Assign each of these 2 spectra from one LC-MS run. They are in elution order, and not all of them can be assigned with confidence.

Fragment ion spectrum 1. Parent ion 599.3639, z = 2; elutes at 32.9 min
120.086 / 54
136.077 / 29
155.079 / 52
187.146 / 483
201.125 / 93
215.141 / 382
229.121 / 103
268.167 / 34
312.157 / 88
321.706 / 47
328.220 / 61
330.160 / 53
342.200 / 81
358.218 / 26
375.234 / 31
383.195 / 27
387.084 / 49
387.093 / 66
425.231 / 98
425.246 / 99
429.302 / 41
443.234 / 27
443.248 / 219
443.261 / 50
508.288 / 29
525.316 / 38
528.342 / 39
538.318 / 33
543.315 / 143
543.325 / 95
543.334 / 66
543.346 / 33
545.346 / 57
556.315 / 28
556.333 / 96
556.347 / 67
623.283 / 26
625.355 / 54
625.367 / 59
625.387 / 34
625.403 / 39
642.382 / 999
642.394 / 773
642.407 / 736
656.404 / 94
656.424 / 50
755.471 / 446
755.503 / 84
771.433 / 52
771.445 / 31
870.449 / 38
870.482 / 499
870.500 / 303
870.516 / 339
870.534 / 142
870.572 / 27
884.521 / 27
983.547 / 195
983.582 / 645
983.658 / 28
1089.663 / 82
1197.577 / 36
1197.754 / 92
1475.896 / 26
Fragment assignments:
ion	m/z
y3	375.234
y5	545.346
y6	642.394
y6²⁺	321.706
y7	755.471
y8	870.500
y9	983.582
b2	215.141
b3	328.220
b4	443.248
b5	556.333
y6-NH3	625.367
b4-H2O	425.246
b5-H2O	538.318
a2	187.146
int(LPG)	268.167
int(LID)	342.200
int(PGITR)	525.316
Sequence: TLIDLPGITRV (0.75); or TIIDLPGITRV (0.25)
Measured neutral mass: 1196.713 Da

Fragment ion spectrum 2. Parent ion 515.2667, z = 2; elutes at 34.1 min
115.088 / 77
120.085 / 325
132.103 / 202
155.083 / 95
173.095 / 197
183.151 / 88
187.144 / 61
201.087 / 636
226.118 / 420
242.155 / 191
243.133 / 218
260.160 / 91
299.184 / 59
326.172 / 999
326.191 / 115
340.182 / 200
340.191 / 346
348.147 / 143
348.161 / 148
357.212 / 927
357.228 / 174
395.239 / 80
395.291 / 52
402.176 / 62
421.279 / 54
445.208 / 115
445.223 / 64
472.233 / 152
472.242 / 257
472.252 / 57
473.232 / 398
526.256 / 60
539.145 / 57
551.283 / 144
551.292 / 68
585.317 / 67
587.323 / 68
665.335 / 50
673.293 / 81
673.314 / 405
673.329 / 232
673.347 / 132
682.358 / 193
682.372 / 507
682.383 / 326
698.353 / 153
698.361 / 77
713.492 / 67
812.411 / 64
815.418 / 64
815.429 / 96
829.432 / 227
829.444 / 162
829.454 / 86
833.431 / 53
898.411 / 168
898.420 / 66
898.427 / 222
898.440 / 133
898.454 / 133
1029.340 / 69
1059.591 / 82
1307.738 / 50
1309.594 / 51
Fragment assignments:
ion	m/z
y1	132.103
y2	260.160
y3	357.212
y4	472.242
y5	585.317
y6	682.372
y7	829.444
b2	201.087
b3	348.161
b4	445.208
b6	673.314
b8	898.427
y2-NH3	243.133
y3-NH3	340.191
y7-NH3	812.411
a2	173.095
int(PLD)	326.172
int(PLDPQ)	551.283
Sequence: AEFPLDPQL (0.99)
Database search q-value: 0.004; Measured neutral mass: 1028.519 Da; Order not shown by the fragments: A1-E2

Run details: Derived from Homo sapiens. Conditions of this sample: run type: fraction series; strain: IHW09084; material: HLA-homozygous B lymphoblastoid cells; medium: RPMI with 15% fetal bovine serum and sodium pyruvate; extract: HLA-DQ-bound peptides (SPVL3 antibody affinity eluate); fraction: RP-HPLC fraction 24. Enzyme: none (no digestion step). Instrument used: TripleTOF 5600.